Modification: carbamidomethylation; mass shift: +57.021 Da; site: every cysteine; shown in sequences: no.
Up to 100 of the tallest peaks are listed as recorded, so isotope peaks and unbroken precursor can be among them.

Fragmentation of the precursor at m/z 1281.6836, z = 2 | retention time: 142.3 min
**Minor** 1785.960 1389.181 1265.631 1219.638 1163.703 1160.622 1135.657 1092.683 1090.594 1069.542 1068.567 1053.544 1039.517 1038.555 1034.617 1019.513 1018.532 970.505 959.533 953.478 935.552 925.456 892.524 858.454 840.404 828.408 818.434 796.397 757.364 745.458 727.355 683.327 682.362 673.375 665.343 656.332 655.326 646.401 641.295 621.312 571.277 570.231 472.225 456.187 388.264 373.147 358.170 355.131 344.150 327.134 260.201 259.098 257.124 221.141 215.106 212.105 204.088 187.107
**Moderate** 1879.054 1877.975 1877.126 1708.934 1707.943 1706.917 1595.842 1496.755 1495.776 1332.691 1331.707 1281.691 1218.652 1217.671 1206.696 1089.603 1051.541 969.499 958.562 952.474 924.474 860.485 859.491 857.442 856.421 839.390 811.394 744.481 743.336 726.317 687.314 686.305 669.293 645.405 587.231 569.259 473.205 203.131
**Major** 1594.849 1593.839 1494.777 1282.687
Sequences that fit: {"DVEENVGLIVYNGAMVDVGSLLQK": "very strong, 99%"}
Mods: none
Molecular formula: C112H184N28O38S
Monoisotopic mass: 2561.3047 Da
Cleavages seen: 17 of 23
Observed mass: 2561.353 Da
Residues the ladder does not order: D1-V2, E4-N5, G19-L21, L22-K24
Marked peaks:
187.107	a2
215.106	b2
344.150	b3
388.264	y3
587.231	b5
645.405	y6
686.305	b6
687.314	b6+i
743.336	b7
744.481	y7
839.390	b8-NH3
856.421	b8
859.491	y8
952.474	b9-NH3
953.478	b9-NH3+i
958.562	y9
969.499	b9
970.505	b9+i
1051.541	b10-NH3
1068.567	b10
1089.603	y10
1160.622	y11
1217.671	y12
1331.707	y13
1494.777	y14
1495.776	y14+i
1593.839	y15
1594.849	y15+i
1595.842	y15+2i
1706.917	y16

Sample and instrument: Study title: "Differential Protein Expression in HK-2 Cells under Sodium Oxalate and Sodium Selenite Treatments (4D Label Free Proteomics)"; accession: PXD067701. The sample under study is from Homo sapiens. Proteins were digested with trypsin. Spectra from Q Exactive, fragmentation method HCD.